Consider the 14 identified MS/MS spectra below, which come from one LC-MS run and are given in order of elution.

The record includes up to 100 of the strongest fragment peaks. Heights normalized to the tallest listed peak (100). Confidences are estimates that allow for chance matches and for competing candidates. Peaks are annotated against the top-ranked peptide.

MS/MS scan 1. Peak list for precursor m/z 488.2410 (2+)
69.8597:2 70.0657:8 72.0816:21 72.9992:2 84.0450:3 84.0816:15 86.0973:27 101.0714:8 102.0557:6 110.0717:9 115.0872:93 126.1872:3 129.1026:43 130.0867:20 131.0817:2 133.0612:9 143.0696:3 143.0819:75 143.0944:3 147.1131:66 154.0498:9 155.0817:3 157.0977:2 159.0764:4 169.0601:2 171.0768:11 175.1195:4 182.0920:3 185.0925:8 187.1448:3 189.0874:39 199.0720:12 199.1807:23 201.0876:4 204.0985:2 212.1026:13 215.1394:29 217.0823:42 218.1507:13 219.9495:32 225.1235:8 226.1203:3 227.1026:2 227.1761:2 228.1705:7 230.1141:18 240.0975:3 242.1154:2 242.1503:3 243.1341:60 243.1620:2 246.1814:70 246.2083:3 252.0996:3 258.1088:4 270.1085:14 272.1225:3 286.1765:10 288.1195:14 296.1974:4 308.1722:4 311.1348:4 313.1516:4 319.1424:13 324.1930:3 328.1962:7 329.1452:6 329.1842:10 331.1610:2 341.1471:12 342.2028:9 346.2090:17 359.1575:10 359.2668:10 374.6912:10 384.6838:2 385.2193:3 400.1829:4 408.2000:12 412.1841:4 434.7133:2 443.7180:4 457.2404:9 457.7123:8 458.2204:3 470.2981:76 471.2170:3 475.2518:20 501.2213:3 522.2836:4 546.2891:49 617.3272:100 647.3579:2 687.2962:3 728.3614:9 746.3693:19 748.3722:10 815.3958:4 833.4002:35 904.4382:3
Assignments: y1 (147.1131), y2 (218.1507), y3 (346.2090), y4 (475.2518), y5 (546.2891), y6 (617.3272), y7 (746.3693), y8 (833.4002), y9 (904.4382), b2 (143.0819), b3 (230.1141), b4 (359.1575), y1-H2O (129.1026), y1-NH3 (130.0867), y3-H2O (328.1962), y3-NH3 (329.1842), y4-H2O (457.2404), y4-NH3 (458.2204), y7-H2O (728.3614), y8-H2O (815.3958), y8-H2O^2 (408.2000), y9-H2O^2 (443.7180), b3-H2O (212.1026), b4-H2O (341.1471), b5-H2O (412.1841), a2 (115.0872), a4 (331.1610), int. AS-CO (131.0817), int. AS (159.0764), int. SE-CO (189.0874), int. SE-H2O (199.0720), int. EA (201.0876), int. SE (217.0823), int. EQ-H2O (240.0975), int. EQ (258.1088), int. ASE-H2O (270.1085), int. EAA (272.1225), int. ASE (288.1195), int. AEQ-H2O (311.1348), int. AEQ (329.1452), int. AAEQ (400.1829), Imm-E-H2O (84.0450), Imm-K-NH3 (84.0816), Imm-Q (101.0714), Imm-E (102.0557)
Top candidate: AASEAAEQAK (99%)
Mass error: +0.6 ppm | Matched intensity: 60% | Precursor neutral mass: 974.467 Da | Residues whose order the peaks leave open: none

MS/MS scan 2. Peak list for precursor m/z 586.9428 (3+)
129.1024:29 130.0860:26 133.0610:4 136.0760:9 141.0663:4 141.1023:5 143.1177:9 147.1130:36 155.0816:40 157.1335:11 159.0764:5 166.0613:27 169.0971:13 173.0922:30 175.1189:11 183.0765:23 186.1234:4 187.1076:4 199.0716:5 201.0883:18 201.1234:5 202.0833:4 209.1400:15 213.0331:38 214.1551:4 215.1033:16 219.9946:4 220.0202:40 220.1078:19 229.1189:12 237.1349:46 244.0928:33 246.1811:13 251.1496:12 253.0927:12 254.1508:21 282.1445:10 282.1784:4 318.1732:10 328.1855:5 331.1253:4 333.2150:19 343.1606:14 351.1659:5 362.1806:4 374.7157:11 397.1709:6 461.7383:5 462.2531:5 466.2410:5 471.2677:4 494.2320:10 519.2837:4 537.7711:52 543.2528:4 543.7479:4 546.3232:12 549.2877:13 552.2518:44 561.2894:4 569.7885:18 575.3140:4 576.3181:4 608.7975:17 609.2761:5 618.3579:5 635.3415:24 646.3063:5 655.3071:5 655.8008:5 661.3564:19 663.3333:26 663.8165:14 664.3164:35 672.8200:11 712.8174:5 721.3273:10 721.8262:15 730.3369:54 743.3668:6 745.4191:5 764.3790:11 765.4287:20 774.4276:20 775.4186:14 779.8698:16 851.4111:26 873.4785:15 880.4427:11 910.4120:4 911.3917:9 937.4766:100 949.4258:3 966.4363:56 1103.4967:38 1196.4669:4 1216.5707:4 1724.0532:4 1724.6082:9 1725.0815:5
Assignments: y1 (147.1130), y2 (246.1811), y3 (333.2150), y4 (462.2531), y5 (549.2877), y6 (663.3333), y7 (764.3790), y8 (851.4111), y9 (966.4363), y10 (1103.4967), y10^2 (552.2518), y11 (1216.5707), y11^2 (608.7975), y12^2 (672.8200), y13^2 (730.3369), y14^2 (779.8698), b2 (201.0883), y1-H2O (129.1024), y1-NH3 (130.0860), y6-NH3 (646.3063), y10-H2O^2 (543.2528), y12-H2O^2 (663.8165), y12-NH3^2 (664.3164), y13-H2O^2 (721.3273), y13-NH3^2 (721.8262), b2-H2O (183.0765), b3-H2O (282.1445), b4-H2O (397.1709), a2 (173.0922), int. NSE (331.1253), int. VDQ (343.1606), int. DQLH (494.2320)
Top candidate: EAVDQLHDSTNSESVK (99%)
Mass error: -0.1 ppm | Matched intensity: 42% | Precursor neutral mass: 1757.807 Da | Residues whose order the peaks leave open: E1-A2

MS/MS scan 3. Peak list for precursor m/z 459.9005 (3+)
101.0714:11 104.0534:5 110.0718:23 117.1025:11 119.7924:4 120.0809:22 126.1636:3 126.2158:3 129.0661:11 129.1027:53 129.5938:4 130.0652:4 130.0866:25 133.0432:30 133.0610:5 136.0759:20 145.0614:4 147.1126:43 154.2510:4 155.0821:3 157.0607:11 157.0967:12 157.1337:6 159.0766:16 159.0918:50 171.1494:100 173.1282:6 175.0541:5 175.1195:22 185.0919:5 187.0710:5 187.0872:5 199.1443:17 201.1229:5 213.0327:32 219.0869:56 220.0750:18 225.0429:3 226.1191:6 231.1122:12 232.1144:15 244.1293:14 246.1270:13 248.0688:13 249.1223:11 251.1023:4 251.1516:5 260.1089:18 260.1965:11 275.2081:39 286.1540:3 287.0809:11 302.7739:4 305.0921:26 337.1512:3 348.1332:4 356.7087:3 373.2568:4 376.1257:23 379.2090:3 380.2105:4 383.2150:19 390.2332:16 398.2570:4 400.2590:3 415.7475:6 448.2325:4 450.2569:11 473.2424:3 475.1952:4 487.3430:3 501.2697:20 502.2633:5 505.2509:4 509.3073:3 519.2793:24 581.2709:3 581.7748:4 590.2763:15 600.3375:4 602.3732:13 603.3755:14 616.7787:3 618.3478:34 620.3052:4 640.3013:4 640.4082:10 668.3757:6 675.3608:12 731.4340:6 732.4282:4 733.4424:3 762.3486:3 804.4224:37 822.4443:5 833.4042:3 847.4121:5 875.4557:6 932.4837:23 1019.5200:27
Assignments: y1 (147.1126), y2 (275.2081), y3 (390.2332), y4 (519.2793), y5 (618.3478), y6 (804.4224), y7 (875.4557), y8 (932.4837), y9 (1019.5200), y10^2 (590.2763), b2 (199.1443), y1-H2O (129.1027), y1-NH3 (130.0866), y2-NH3^2 (129.5938), y4-H2O (501.2697), y5-H2O (600.3375), y10-H2O^2 (581.2709), y10-NH3^2 (581.7748), a2 (171.1494), int. C(+57.02)SG-H2O (287.0809), int. C(+57.02)SG (305.0921), int. C(+57.02)SGA (376.1257), Imm-C(cam) (133.0432), Imm-W (159.0918)
Top candidate: VVC(+57.02)SGAWVEDKK (99%)
Mass error: +2.8 ppm | Matched intensity: 49% | Precursor neutral mass: 1376.680 Da | Residues whose order the peaks leave open: none

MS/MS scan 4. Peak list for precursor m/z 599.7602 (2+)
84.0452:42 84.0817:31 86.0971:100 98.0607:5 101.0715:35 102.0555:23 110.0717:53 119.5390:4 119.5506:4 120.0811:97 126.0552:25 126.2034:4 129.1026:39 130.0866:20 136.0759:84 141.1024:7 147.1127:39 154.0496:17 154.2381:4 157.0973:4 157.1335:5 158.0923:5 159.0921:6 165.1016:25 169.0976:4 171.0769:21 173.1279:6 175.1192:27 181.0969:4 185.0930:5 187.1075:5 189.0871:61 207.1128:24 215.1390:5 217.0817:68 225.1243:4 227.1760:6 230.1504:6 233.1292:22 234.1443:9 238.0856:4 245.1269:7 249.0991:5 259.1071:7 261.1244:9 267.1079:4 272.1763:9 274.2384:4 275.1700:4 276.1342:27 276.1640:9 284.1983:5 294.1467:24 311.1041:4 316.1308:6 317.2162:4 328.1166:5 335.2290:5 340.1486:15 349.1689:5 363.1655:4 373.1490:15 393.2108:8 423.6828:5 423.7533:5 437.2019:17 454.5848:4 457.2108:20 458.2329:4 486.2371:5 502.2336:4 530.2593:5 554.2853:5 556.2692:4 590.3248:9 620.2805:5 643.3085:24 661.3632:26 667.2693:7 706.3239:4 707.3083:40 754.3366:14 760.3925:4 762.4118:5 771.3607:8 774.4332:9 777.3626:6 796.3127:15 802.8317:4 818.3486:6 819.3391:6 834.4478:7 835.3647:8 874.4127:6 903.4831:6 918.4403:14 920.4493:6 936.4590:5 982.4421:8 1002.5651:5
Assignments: y1 (147.1127), y2 (294.1467), y3 (457.2108), y4 (620.2805), y5 (707.3083), y6 (835.3647), y7 (982.4421), b2 (217.0817), y1-H2O (129.1026), y1-NH3 (130.0866), y2-CH4SO (230.1504), y3-CH4SO (393.2108), y5-CH4SO (643.3085), y6-NH3 (818.3486), y7-CH4SO (918.4403), a2 (189.0871), int. FQS (363.1655), Imm-E-H2O (84.0452), Imm-K-NH3 (84.0817), Imm-Q (101.0715), Imm-E (102.0555), Imm-F (120.0811), Imm-Y (136.0759)
Top candidate: SEFQSYYM(+15.99)K (99%)
Mass error: +3.9 ppm | Matched intensity: 48% | Precursor neutral mass: 1197.506 Da | Residues whose order the peaks leave open: S1-E2
Further peaks fit a co-eluting peptide: EHGDEVEVELAETGKR, charge 3, m/z 599.96; its peaks: y1 (175.1192), b2 (267.1079), y5 (590.3248), y6 (661.3632), b6 (667.2693), b7 (796.3127), y8 (903.4831)

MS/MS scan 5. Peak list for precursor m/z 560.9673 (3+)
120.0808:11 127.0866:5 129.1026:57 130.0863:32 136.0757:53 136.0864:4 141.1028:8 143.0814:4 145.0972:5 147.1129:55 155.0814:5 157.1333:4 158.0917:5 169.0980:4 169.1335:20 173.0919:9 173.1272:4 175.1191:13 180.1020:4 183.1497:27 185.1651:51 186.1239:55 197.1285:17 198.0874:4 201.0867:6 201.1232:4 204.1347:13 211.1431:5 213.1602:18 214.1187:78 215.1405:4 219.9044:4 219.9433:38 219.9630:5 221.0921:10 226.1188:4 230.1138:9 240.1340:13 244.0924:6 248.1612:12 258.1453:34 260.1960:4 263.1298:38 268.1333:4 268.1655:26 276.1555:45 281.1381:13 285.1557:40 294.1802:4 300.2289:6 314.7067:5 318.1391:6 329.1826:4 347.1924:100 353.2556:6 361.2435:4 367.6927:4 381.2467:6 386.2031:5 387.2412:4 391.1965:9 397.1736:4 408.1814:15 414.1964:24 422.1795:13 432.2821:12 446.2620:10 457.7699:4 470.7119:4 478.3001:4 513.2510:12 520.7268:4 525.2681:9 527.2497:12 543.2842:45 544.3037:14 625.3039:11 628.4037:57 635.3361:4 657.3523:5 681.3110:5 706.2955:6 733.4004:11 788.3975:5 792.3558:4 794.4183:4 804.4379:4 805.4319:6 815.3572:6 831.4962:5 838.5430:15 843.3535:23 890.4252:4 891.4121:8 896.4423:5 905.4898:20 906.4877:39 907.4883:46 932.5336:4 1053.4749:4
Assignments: y1 (147.1129), y2 (248.1612), y3 (361.2435), y4 (432.2821), y6 (628.4037), y6^2 (314.7067), y8 (838.5430), b2 (221.0921), b6 (706.2955), b7 (843.3535), b7^2 (422.1795), b8^2 (470.7119), b9^2 (527.2497), b11^2 (625.3039), y1-H2O (129.1026), y1-NH3 (130.0863), a7 (815.3572), int. PVA (268.1655), int. LPVA (381.2467), int. PLPVA (478.3001), Imm-Y (136.0757)
Top candidate: YGAHNYHPLPVALTK (99%)
Mass error: +1.0 ppm | Matched intensity: 27% | Precursor neutral mass: 1679.880 Da | Residues whose order the peaks leave open: Y1-G2, A3-Y6, P10-V11

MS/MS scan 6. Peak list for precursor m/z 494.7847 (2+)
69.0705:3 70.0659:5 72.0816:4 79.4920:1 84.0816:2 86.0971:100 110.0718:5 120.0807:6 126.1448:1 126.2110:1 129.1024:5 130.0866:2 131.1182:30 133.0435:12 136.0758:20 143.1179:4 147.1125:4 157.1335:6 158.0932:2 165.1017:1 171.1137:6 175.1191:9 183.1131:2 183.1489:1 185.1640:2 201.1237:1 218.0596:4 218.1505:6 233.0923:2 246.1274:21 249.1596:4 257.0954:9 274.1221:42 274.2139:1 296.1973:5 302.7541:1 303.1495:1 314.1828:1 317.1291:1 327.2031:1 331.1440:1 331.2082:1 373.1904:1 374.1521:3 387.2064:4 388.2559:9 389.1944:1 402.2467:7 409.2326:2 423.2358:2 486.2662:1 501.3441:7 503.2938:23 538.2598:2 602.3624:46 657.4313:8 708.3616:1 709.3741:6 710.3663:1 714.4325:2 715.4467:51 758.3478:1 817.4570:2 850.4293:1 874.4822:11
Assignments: y1 (175.1191), y3 (331.2082), y4 (402.2467), y5 (503.2938), y6 (602.3624), y7 (715.4467), b2 (274.1221), b3 (387.2064), y1-NH3 (158.0932), y3-NH3 (314.1828), a2 (246.1274), int. VT-H2O (183.1131), int. VT (201.1237), int. C(+57.02)IV (373.1904), Imm-V (72.0816), Imm-L/I (86.0971), Imm-C(cam) (133.0435)
Top candidate: LC(+57.02)IVTAGVR (99%)
Mass error: +1.3 ppm | Matched intensity: 62% | Precursor neutral mass: 987.555 Da | Residues whose order the peaks leave open: L1-C2, G7-V8

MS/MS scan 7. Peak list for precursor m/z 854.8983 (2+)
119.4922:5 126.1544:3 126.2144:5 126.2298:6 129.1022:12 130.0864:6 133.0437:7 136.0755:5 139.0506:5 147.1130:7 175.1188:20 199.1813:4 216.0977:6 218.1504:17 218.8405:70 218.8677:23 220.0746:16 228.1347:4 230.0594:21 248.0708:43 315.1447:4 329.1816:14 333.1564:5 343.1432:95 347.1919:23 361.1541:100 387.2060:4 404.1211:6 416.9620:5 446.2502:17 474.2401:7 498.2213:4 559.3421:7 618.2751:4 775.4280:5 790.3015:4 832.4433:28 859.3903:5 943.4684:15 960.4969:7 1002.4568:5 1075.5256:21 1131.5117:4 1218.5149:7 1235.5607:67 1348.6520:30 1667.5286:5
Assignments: y1 (147.1130), y2 (218.1504), y3 (347.1919), y5 (559.3421), y7 (775.4280), y8 (832.4433), y9 (960.4969), y10 (1075.5256), y11 (1235.5607), y11^2 (618.2751), y12 (1348.6520), b2 (248.0708), b3 (361.1541), b4 (474.2401), y1-H2O (129.1022), y1-NH3 (130.0864), y3-H2O (329.1816), y9-NH3 (943.4684), y11-NH3 (1218.5149), b2-H2O (230.0594), b3-H2O (343.1432), a1 (133.0437), a2 (220.0746), a3 (333.1564), int. LIC(+57.02) (387.2060), int. C(+57.02)DQ (404.1211)
Top candidate: C(+57.02)SLIC(+57.02)DQGSELVEAK (99%)
Mass error: +0.7 ppm | Matched intensity: 73% | Precursor neutral mass: 1707.782 Da | Residues whose order the peaks leave open: C1-S2, S9-E10, L11-V12

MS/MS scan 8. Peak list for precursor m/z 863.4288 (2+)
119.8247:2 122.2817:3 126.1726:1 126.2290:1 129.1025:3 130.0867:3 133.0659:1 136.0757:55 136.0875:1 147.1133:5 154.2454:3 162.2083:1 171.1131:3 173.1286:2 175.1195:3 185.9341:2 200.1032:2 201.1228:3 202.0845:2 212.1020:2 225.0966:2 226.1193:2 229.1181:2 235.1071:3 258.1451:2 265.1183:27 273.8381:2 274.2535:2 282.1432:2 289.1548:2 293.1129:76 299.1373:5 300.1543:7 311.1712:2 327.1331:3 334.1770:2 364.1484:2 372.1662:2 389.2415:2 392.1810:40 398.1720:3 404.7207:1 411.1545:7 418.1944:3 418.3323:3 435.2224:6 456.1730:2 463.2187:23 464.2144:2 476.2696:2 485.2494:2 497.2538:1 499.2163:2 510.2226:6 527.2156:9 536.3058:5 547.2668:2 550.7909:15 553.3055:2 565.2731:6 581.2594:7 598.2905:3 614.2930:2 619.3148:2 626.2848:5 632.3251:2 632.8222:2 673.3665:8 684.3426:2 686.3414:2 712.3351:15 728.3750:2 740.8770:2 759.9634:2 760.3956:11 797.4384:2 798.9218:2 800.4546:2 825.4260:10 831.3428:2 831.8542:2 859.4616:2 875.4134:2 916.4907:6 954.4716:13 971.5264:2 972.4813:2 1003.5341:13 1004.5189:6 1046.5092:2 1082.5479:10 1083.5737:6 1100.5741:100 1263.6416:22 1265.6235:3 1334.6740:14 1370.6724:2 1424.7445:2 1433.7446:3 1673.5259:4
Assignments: y1 (147.1133), y3 (389.2415), y4 (536.3058), y5 (673.3665), y6 (760.3956), y7 (859.4616), y8 (916.4907), y9 (1003.5341), y10 (1100.5741), y10^2 (550.7909), y11 (1263.6416), y11^2 (632.3251), y12 (1334.6740), y13 (1433.7446), b2 (293.1129), b3 (392.1810), b4 (463.2187), b5 (626.2848), y1-H2O (129.1025), y1-NH3 (130.0867), y2-H2O (258.1451), y10-H2O (1082.5479), a2 (265.1183), a4 (435.2224), a5 (598.2905), int. VA (171.1131), int. EV-CO (201.1228), int. SH (225.0966), int. EV (229.1181), int. AY (235.1071), int. EVA-H2O (282.1432), int. EVA (300.1543), int. VAY (334.1770), int. SHF (372.1662), int. SHFL (485.2494), int. PSGVSH (565.2731), Imm-Y (136.0757), y11^2 M+1 (632.8222)
Top candidate: YEVAYPSGVSHFLEK (99%)
Mass error: +1.2 ppm | Matched intensity: 72% | Precursor neutral mass: 1724.843 Da | Residues whose order the peaks leave open: Y1-E2, L13-E14

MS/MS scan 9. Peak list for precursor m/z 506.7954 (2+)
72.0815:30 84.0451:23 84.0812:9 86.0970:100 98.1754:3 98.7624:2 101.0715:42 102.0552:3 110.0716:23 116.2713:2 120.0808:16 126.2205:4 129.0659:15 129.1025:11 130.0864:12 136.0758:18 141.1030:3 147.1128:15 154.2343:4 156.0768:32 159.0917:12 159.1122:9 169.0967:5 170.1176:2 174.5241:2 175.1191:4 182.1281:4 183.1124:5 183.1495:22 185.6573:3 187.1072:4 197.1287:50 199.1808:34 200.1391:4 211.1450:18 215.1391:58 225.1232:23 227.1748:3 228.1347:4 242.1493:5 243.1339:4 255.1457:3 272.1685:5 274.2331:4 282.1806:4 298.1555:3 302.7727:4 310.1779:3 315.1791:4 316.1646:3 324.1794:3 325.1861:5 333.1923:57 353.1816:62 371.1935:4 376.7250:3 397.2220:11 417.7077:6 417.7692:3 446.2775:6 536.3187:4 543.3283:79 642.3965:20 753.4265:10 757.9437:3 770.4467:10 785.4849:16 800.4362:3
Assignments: y1 (147.1128), y2 (333.1923), y3 (446.2775), y4 (543.3283), y4^2 (272.1685), y5 (642.3965), b2 (243.1339), b3 (371.1935), y1-H2O (129.1025), y1-NH3 (130.0864), y2-H2O (315.1791), y2-NH3 (316.1646), y6-NH3 (753.4265), b2-H2O (225.1232), b3-H2O (353.1816), a1 (102.0552), a2 (215.1391), int. PI-CO (183.1495), int. VP (197.1287), int. QV-CO (200.1391), int. PI (211.1450), int. QV (228.1347), int. IQ (242.1493), int. QVP (325.1861), int. PIW (397.2220), Imm-V (72.0815), Imm-E-H2O (84.0451), Imm-K-NH3 (84.0812), Imm-L/I (86.0970), Imm-Q (101.0715), Imm-W (159.0917)
Top candidate: EIQVPIWK (99%)
Mass error: +0.9 ppm | Matched intensity: 73% | Precursor neutral mass: 1011.576 Da | Residues whose order the peaks leave open: E1-I2

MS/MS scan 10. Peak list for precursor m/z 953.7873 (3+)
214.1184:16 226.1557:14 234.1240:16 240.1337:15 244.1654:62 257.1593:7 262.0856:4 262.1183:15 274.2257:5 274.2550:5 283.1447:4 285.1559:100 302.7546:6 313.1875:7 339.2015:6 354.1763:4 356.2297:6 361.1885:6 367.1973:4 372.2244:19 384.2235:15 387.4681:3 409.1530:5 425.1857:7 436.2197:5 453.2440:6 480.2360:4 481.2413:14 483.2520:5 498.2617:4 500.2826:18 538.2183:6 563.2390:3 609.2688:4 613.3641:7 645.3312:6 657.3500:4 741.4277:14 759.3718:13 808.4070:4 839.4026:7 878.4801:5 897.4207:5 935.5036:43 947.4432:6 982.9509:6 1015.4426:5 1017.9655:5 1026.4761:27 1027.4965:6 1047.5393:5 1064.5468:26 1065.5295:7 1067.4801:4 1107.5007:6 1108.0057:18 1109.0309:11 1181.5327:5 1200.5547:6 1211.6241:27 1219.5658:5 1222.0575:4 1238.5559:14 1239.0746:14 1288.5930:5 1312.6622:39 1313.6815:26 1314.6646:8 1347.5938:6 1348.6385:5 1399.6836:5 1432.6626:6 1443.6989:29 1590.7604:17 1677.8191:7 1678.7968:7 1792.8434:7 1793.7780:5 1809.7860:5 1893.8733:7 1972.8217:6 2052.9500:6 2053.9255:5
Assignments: y2 (244.1654), y4 (372.2244), y5 (500.2826), y6 (613.3641), y7 (741.4277), y8 (878.4801), y9 (935.5036), y10 (1064.5468), y11 (1211.6241), y12 (1312.6622), y13 (1443.6989), y14 (1590.7604), y15 (1677.8191), y15^2 (839.4026), y16 (1792.8434), y17 (1893.8733), y17^2 (947.4432), y18^2 (982.9509), y19^2 (1026.4761), y20^2 (1108.0057), y21^2 (1181.5327), y22^2 (1238.5559), b3 (285.1559), b4 (384.2235), b5 (498.2617), b6 (645.3312), b7 (808.4070), y2-H2O (226.1557), y5-NH3 (483.2520), y19-NH3^2 (1017.9655), b4-NH3 (367.1973), b5-NH3 (481.2413), a3 (257.1593), a4 (356.2297), int. NV (214.1184), int. NF-CO (234.1240), int. NF (262.1183), int. NVV (313.1875), int. QGAP (354.1763), int. VNF (361.1885)
Top candidate: ANVVNFYSATDSFMTFEGHQIQGAPK (99%)
Mass error: +2.3 ppm | Matched intensity: 70% | Precursor neutral mass: 2858.340 Da | Residues whose order the peaks leave open: A1-V3, G23-A24, P25-K26

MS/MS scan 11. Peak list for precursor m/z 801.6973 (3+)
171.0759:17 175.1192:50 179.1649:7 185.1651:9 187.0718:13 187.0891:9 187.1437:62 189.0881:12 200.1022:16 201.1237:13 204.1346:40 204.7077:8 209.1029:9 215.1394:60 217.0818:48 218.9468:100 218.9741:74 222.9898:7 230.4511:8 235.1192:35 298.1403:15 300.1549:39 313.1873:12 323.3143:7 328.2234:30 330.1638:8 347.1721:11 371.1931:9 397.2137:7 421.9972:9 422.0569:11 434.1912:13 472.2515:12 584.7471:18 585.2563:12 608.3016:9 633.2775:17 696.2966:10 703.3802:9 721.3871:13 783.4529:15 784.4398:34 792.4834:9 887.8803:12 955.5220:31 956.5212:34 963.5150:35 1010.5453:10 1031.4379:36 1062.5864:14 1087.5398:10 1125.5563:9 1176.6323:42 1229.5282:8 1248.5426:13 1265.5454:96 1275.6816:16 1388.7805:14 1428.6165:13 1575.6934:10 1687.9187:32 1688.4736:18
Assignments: y2 (204.1346), y4 (434.1912), y6 (696.2966), y9 (1031.4379), y10^2 (584.7471), y11 (1265.5454), y11^2 (633.2775), y12 (1428.6165), y13 (1575.6934), y15^2 (887.8803), b2 (217.0818), b3 (330.1638), a2 (189.0881), int. IGE (300.1549), int. LAQ (313.1873), int. AQF (347.1721), int. GELA (371.1931)
Top candidate: TDIGELAQFYPHTSFFDDDGK (99%)
Mass error: -0.1 ppm | Matched intensity: 29% | Precursor neutral mass: 2402.070 Da | Residues whose order the peaks leave open: T1-D2, G4-L6, A7-Q8, T13-F15, F16-D17, G20-K21
Further peaks fit a co-eluting peptide: TILVNVELIQFGEK, charge 2, m/z 801.96; its peaks: b2 (215.1394), b3 (328.2234), y5 (608.3016), y6 (721.3871), y8 (963.5150), y9 (1062.5864), y10 (1176.6323), y12 (1388.7805)

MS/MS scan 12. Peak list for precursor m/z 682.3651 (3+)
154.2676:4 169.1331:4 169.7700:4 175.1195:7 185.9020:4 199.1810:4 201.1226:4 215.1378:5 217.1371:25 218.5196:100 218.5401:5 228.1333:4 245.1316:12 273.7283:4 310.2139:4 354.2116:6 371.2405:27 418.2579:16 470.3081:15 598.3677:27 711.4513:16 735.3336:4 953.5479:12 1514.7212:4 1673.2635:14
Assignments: y1 (175.1195), y3 (371.2405), y4 (470.3081), y5 (598.3677), y6 (711.4513), y8 (953.5479), b2 (245.1316), y3-NH3 (354.2116), a2 (217.1371), int. IT (215.1378), int. LN (228.1333)
Top candidate: MLITFDEELNQLQVPVR (90%)
Mass error: +3.5 ppm | Matched intensity: 47% | Precursor neutral mass: 2044.073 Da | Residues whose order the peaks leave open: M1-L2, I3-L9, N10-Q11, P15-V16

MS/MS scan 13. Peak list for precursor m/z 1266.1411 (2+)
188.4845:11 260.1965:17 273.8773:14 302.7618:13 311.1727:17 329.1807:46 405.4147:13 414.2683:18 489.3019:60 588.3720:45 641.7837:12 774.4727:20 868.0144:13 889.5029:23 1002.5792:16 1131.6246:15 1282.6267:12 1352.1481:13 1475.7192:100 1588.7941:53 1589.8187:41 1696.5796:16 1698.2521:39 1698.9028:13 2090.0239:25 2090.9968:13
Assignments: y2 (260.1965), y4 (489.3019), y5 (588.3720), y7 (774.4727), y8 (889.5029), y9 (1002.5792), y10 (1131.6246), y13 (1475.7192), y14 (1588.7941), y19 (2090.0239), b4 (329.1807), b4-H2O (311.1727)
Top candidate: SALGIGSDELLNDDEIDSVVTQLK (90%)
Mass error: +1.0 ppm | Matched intensity: 65% | Precursor neutral mass: 2530.268 Da | Residues whose order the peaks leave open: S1-G4, G6-L10, N12-D14, S18-V19, T21-Q22, L23-K24

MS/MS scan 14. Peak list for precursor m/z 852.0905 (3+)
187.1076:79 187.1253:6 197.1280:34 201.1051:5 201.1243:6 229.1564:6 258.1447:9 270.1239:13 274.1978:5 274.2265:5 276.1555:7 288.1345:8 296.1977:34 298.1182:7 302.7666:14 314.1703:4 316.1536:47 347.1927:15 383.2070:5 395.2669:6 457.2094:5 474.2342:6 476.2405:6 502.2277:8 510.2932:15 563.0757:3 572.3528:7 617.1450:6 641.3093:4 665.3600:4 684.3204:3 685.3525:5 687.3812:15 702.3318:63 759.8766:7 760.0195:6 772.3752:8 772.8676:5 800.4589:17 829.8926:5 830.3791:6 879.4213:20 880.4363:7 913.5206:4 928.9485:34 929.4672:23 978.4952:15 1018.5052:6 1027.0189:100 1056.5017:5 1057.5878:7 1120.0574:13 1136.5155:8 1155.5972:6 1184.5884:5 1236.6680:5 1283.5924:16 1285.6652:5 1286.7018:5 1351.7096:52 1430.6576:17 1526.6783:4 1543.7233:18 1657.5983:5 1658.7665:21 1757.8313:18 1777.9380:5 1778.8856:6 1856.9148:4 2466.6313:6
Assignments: y2 (276.1555), y3 (347.1927), y4 (476.2405), y6 (702.3318), y9 (1136.5155), y10 (1283.5924), y11 (1430.6576), y12 (1543.7233), y12^2 (772.3752), y13 (1658.7665), y13^2 (829.8926), y14 (1757.8313), y14^2 (879.4213), y15 (1856.9148), y15^2 (928.9485), y16^2 (978.4952), y17^2 (1027.0189), y18^2 (1120.0574), y19^2 (1184.5884), b2 (187.1076), b3 (316.1536), b4 (502.2277), y2-H2O (258.1447), y6-H2O (684.3204), y17-NH3^2 (1018.5052), a4 (474.2342), int. PV (197.1280), int. PVV (296.1977), int. VVD (314.1703), int. WPV (383.2070), int. PVVV (395.2669), int. PVVVD (510.2932)
Top candidate: SVEWPVVVDLFFYRDPEEAEK (99%)
Mass error: +2.7 ppm | Matched intensity: 67% | Precursor neutral mass: 2553.250 Da | Residues whose order the peaks leave open: S1-V2, Y13-D15, P16-E17, E20-K21

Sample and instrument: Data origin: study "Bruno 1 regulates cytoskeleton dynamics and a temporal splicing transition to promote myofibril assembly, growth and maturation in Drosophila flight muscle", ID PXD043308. Organism: Drosophila melanogaster. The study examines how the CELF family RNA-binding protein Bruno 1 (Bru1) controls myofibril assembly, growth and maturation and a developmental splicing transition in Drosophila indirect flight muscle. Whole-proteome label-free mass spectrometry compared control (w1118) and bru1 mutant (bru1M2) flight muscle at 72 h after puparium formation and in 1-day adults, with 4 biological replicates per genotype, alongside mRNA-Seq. Recorded for this sample: material: flight muscle. Protease: trypsin. Recorded with HCD fragmentation (instrument: Q Exactive HF).